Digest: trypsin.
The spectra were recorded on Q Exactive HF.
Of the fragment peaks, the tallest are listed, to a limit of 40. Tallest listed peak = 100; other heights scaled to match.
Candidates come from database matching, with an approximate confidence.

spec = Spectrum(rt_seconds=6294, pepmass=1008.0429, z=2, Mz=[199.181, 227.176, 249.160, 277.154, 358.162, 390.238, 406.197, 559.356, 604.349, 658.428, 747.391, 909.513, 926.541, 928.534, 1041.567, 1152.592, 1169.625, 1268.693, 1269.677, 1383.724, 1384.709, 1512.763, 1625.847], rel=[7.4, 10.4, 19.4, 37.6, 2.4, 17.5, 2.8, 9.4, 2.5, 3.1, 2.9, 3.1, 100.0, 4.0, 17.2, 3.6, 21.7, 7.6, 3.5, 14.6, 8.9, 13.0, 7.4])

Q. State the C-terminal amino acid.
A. R (arginine).

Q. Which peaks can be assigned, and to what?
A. 926.54 -> y9, 277.15 -> b2, 1169.63 -> y11, 249.16 -> a2, 390.24 -> b3, 1041.57 -> y10, 1383.72 -> y13, 1512.76 -> y14, 227.18 -> int LL, 559.36 -> y5, 1268.69 -> y12, 1625.85 -> y15, 199.18 -> int LL-CO, 1152.59 -> y11-NH3, 658.43 -> y6, 909.51 -> y9-NH3, 747.39 -> b6, 358.16 -> int LED

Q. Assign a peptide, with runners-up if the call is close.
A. YLLLEDVQDPGNVGTIIR
Match probability: 99%
Other candidates: none in contention

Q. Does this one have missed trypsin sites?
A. No site was missed.

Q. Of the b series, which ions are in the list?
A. b2, b3 and b6.